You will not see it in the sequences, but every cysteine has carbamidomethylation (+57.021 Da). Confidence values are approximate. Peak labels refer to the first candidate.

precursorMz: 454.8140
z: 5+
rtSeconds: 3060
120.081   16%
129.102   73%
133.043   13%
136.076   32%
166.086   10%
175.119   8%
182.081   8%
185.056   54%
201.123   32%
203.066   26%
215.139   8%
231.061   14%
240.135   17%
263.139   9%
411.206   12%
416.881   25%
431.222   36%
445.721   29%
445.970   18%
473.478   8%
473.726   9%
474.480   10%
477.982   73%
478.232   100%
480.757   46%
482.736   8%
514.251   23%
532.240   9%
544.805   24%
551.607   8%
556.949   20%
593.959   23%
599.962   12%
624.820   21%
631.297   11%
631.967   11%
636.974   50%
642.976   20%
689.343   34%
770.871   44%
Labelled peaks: 175.119: y1 +R; 431.222: y6^2; 480.757: y7^2 +V; 544.805: y8^2 +K; 624.820: y9^2 +C; 416.881: y9^3; 689.343: y10^2 +E; 770.871: y11^2 +Y; 514.251: y11^3; 556.949: y12^3 +K; 599.962: y13^3 +E; 642.976: y14^3 +E; 231.061: b2 +DD; 203.066: a2; 133.043: C(cam) immonium; 136.076: Y immonium
Top hit: DDIEEKYECKVCLERQR
Confidence: confident
Competing matches: none close
Modifications: only the fixed ones; Formula: C93H152N28O34S2; Precursor neutral mass: 2269.034 Da

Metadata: Digestion protease: Asp-N. The instrument in this experiment was Orbitrap Exploris 480; ions were fragmented by HCD.